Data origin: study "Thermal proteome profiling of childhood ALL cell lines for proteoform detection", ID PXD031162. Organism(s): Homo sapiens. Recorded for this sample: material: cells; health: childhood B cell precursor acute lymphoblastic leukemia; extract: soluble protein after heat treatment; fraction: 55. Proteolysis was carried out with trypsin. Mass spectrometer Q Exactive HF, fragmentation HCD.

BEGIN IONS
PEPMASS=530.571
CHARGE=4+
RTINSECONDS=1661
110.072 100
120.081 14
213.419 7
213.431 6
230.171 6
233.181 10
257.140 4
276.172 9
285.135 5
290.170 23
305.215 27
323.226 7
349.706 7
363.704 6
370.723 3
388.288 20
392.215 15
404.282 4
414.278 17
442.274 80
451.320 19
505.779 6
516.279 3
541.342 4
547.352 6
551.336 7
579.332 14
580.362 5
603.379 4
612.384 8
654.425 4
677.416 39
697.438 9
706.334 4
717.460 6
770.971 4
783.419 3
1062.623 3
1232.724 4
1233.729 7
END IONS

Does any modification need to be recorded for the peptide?
Yes, this peptide carries a TMTpro tag on the N-terminus, a TMTpro tag on K7 and a TMTpro tag on K10.

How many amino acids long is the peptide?
A total of 10 residues.

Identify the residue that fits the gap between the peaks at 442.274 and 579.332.
Difference 137.058, in line with histidine (H) (residue mass 137.059).

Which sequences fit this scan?
1. [+304.2071]-HHFGINK[+304.2071]PEK[+304.2071] [secure, 99%]

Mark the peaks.
451.32 y1 | 580.36 y2 | 677.42 y3 | 612.38 y5^2 | 697.44 y7^2 | 770.97 y8^2 | 442.27 b1 | 579.33 b2 | 290.17 b2^2 | 363.70 b3^2 | 783.42 b4 | 392.22 b4^2 | 505.78 b6^2 | 603.38 y5-18^2 | 414.28 a1 | 551.34 a2 | 257.14 internal-HF-28 | 285.14 internal-HF | 547.35 internal-NK[+304.2071] | 717.46 internal-GINK[+304.2071] | 110.07 immonium H | 120.08 immonium F | 305.22 tag ion

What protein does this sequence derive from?
Phosphatidylinositide phosphatase SAC2 (INPP5F, Q9Y2H2), residues 110 to 119.

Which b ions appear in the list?
b1, b2, b3, b4 and b6.